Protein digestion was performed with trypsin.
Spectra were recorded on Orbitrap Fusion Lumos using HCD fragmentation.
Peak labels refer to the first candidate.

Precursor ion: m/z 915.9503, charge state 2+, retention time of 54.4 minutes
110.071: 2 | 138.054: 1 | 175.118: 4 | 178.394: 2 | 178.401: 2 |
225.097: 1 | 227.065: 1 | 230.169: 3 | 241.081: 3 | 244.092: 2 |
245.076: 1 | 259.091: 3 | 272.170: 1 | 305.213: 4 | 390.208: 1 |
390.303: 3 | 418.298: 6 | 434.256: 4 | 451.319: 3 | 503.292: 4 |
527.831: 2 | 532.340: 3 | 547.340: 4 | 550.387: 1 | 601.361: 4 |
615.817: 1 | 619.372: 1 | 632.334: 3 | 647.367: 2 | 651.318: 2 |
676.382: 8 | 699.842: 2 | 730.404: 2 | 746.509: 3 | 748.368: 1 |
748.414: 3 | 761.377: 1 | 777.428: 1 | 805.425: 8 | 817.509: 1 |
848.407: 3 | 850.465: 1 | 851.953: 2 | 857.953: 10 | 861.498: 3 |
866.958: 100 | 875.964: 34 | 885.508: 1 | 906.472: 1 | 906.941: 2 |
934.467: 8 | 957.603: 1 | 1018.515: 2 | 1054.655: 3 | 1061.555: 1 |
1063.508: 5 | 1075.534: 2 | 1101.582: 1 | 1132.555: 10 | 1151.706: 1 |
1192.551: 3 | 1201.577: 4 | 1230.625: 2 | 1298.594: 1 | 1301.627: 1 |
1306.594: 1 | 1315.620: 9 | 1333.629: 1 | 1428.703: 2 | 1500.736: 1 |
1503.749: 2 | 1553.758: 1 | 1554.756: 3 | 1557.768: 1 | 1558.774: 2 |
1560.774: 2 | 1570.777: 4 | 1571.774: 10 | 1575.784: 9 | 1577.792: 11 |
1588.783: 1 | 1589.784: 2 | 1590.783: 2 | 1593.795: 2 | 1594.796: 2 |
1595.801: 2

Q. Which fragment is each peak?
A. y1 +R 175.118 | y4 +GSA 390.208 | y5 +L 503.292 | y6 +E 632.334 | y7 +E 761.377 | y8 +S 848.407 | y10 +GL 1018.515 | y11 +G 1075.534 | y12 +G 1132.555 | b1 +[TMTpro]-L 418.298 | b2 +N 532.340 | y13-H3PO4 1201.577 | y14-H3PO4 1315.620 | b3-H3PO4 601.361 | b7-H3PO4 885.508 | b9-H3PO4 1101.582 | b10-H3PO4 1230.625 | a1 390.303 | prec-H3PO4²⁺ 866.958 | prec-H2O²⁺ 906.941 | internal EE-H2O 241.081 | internal EE 259.091 | whole tag 305.213

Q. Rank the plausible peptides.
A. [TMTpro]-LNS[Phospho]GGGLSEELGSAR
Match probability: 99%

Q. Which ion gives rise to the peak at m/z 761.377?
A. m/z 761.377, ion y7, the last 7 residues (EELGSAR), charge 1+.

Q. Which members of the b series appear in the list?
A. b1 and b2.

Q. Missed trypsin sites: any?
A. No missed sites.